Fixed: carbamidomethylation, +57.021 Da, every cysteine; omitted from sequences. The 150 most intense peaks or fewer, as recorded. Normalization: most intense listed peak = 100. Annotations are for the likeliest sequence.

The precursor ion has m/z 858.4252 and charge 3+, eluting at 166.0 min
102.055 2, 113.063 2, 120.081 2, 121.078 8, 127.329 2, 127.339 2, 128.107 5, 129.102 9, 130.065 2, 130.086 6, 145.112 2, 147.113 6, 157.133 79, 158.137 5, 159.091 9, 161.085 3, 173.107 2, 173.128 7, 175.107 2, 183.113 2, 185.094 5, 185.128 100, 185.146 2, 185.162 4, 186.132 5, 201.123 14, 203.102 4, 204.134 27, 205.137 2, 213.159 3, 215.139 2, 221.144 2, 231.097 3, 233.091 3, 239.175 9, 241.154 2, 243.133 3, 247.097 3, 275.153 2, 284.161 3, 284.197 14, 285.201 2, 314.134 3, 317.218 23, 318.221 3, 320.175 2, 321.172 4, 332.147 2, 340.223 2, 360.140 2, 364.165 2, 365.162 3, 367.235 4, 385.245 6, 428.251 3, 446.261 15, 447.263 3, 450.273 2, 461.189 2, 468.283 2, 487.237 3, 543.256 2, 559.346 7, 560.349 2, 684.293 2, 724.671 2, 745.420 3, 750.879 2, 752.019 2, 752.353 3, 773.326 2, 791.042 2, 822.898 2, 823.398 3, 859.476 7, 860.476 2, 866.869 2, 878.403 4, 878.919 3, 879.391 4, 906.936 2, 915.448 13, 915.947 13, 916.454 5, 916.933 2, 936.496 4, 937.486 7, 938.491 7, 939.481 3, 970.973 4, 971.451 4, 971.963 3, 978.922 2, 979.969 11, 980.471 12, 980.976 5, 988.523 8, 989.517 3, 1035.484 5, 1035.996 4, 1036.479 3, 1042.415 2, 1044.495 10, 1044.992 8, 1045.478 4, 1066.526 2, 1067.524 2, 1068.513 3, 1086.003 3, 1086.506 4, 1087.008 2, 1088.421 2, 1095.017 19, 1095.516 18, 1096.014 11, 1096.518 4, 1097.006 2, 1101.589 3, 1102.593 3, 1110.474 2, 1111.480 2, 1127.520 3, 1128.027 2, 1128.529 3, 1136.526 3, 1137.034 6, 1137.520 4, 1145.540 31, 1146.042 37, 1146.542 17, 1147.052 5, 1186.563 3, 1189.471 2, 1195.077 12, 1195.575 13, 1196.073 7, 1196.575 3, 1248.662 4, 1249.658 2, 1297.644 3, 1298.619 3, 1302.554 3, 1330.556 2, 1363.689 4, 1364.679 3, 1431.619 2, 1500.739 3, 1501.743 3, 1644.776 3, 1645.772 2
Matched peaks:
mz,ion
102.055,imm(E)
120.081,imm(F)
129.102,y1-H2O
130.086,y1-NH3
147.113,y1
157.133,a2
158.137,a2 13C
159.091,imm(W)
173.128,internal-VT-CO
175.107,internal-TT-CO
183.113,internal-VT-H2O
185.094,internal-TT-H2O
185.128,b2
186.132,b2 13C
201.123,internal-VT
203.102,internal-TT
204.134,y2
205.137,y2 13C
213.159,internal-LV
215.139,internal-IE-CO
231.097,internal-TE
243.133,internal-IE
284.197,b3
285.201,b3 13C
314.134,internal-TTE-H2O
317.218,y3
318.221,y3 13C
332.147,internal-TTE
360.140,internal-TEE
367.235,b4-H2O
385.245,b4
428.251,y4-H2O
446.261,y4
447.263,y4 13C
461.189,internal-TTEE
468.283,b5-H2O
543.256,internal-IENW
559.346,y5
560.349,y5 13C
745.420,y6
750.879,y12++
822.898,y14++
823.398,y14++ 13C
878.403,y15-NH3++
906.936,y16-NH3++
915.448,y16++
915.947,y16++ 13C
916.454,y16++ 13C2
970.973,y17-H2O++
971.451,y17-NH3++
979.969,y17++
980.471,y17++ 13C
980.976,y17++ 13C2
988.523,y8
989.517,y8 13C
1035.484,y18-H2O++
1044.495,y18++
1044.992,y18++ 13C
1086.003,y19-H2O++
1086.506,y19-H2O++ 13C
1087.008,y19-H2O++ 13C2
1095.017,y19++
1095.516,y19++ 13C
1096.014,y19++ 13C2
1096.518,y19++ 13C3
1101.589,y9
1102.593,y9 13C
1136.526,y20-H2O++
1137.034,y20-NH3++
1145.540,y20++
1146.042,y20++ 13C
1146.542,y20++ 13C2
1147.052,y20++ 13C3
1186.563,y21-NH3++
1195.077,y21++
1195.575,y21++ 13C
1196.073,y21++ 13C2
1196.575,y21++ 13C3
1248.662,y10
1249.658,y10 13C
1363.689,y11
1500.739,y12
1501.743,y12 13C
1644.776,y14
1645.772,y14 13C
Possible sequences:
1. ALVTTEEGQGSHDFIENWLEIGK | near certain, 99%
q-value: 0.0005 | Protein: Carbonic anhydrase (LOC112286940, A0A7I4BP56) | Position in protein: 197-219 | Precursor neutral mass: 2572.254 Da

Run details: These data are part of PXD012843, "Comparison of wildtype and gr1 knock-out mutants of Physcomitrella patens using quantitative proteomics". Biological source: Physcomitrium patens. Recorded for this sample: material: protonema; treatment: high light; time: 1 h; mixed genotypes: wild type background (plastid roGFP2 sensor line) and gr1 knockout. The peptides result from digestion with trypsin. Instrument = Q Exactive; fragmentation = HCD.